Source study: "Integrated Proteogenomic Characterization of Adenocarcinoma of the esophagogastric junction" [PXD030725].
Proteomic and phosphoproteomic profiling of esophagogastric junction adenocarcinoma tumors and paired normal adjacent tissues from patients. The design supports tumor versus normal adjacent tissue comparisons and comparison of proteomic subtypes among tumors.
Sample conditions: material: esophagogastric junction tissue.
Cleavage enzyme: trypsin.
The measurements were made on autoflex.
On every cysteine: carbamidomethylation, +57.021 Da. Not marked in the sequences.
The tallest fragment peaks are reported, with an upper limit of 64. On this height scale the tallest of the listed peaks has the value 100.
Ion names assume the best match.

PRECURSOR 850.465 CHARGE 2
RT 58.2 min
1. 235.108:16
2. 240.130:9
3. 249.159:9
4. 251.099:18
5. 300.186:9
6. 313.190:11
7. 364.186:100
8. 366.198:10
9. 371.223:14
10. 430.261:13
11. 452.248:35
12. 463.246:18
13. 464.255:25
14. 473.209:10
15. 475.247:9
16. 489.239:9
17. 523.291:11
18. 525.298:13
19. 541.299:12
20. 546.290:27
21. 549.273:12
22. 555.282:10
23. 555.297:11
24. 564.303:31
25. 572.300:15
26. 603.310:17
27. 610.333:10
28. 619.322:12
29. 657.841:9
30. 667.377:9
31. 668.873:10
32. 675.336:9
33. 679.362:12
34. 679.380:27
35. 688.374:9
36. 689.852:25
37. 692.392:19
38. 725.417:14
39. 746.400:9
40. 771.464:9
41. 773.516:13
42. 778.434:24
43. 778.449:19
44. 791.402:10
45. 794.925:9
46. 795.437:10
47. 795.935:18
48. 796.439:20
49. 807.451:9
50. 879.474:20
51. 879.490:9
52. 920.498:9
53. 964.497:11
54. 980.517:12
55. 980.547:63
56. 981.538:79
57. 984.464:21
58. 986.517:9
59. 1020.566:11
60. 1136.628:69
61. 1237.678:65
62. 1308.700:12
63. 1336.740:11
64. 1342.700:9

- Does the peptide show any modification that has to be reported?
  No, nothing to report.

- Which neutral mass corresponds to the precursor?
  1698.915 Da, from (m/z − 1.00728) × 2.

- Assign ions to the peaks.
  {"internal AY": 235.108, "b2": 251.099, "b3": 364.186, "y4": 452.248, "b4": 463.246, "y5": 523.291, "b5-H2O": 546.290, "b5": 564.303, "b6-H2O": 603.310, "y13-H2O++": 610.333, "y14++": 668.873, "y7": 679.380, "y15++": 725.417, "y8": 778.449, "y9": 879.490, "y10": 980.547, "y12": 1136.628, "y13": 1237.678, "y14": 1336.740}

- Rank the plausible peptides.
  SYLVTGVTTVGVAYAAK
Probability: 99%